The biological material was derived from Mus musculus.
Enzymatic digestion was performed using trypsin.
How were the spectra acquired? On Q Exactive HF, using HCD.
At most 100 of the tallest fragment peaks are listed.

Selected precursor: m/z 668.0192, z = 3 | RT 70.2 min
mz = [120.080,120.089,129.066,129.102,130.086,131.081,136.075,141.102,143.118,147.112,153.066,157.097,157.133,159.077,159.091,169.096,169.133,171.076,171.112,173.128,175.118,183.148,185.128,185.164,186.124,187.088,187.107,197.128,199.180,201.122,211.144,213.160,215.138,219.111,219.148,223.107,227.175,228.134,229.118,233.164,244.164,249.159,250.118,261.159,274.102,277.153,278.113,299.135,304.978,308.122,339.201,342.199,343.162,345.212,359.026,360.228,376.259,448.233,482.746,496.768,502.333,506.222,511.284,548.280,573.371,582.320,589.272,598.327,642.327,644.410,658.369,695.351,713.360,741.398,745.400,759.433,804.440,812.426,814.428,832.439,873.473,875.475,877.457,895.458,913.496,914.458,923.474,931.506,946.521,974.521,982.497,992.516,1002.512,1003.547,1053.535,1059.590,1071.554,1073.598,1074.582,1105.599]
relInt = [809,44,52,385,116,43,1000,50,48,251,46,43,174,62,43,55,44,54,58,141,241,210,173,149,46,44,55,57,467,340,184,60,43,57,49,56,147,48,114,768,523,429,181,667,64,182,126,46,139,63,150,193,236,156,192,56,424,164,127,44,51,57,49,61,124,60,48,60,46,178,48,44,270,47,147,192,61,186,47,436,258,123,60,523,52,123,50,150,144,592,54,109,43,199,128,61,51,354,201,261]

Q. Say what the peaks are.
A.
y1+ 147.112
y2+ 244.164
y3+ 345.212
y6+ 658.369
y7+ 745.400
y8+ 832.439
y9+ 931.506
b2+ 169.096
b5+ 511.284
b6+ 582.320
b7+ 713.360
b8+ 812.426
b11+ 1071.554
y1-H2O+ 129.102
y1-NH3+ 130.086
y8-H2O+ 814.428
b7-H2O+ 695.351
b9-H2O+ 895.458
b10-H2O+ 982.497
b11-H2O+ 1053.535
a2+ 141.102
int PLQ 339.201
int PLQTAM 642.327

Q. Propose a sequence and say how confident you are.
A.
* APLQTAMVTSAVSSAELTPK - 0.99